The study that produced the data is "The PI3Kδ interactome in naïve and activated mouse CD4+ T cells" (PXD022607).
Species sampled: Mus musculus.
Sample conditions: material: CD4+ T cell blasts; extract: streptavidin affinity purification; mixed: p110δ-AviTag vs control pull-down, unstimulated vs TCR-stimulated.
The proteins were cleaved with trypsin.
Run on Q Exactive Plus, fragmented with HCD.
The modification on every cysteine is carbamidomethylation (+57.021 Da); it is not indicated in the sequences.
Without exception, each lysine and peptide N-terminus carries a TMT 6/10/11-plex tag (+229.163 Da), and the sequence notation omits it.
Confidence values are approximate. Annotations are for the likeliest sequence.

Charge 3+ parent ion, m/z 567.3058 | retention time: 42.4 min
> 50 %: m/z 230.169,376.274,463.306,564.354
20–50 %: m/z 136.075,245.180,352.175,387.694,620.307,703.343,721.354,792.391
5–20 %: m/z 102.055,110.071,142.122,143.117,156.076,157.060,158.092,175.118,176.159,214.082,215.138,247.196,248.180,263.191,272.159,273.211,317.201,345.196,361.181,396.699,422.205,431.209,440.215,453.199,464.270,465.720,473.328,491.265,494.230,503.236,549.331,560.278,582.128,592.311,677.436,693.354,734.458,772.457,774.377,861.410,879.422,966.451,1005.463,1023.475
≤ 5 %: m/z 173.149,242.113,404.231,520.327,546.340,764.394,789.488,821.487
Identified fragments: y3 (564.354); y2 (463.306); cleaved tag (230.169); y1 (376.274); b4 (620.307); b5 (721.354); b5-H2O (703.343); b6 (792.391); b9 (1023.475); y5 (734.458); b3 (491.265); b7-H2O (861.410); a4 (592.311); y4 (677.436); b7 (879.422); immonium E (102.055); b6-H2O (774.377); b9-H2O (1005.463); int GLT (272.159); int LT (215.138); b1 (317.201); b8 (966.451); b2 (404.231); y6 (821.487); a6 (764.394); y3-H2O (546.340)
Candidate: SSSETASSGLTSK
Conf.: 99%
Mods: only the fixed ones; Formula: C64[13C]8H124N16[15N]2O28; Calculated monoisotopic mass: 1698.9042 Da; Mass error: -5.0 ppm; Intensity explained: 63%; Protein: CDKN2A-interacting protein (Cdkn2aip, Q8BI72); Protein positions: 304-316; Taxon: Mus musculus; Neutral mass: 1698.896 Da; Order not shown by the fragments: none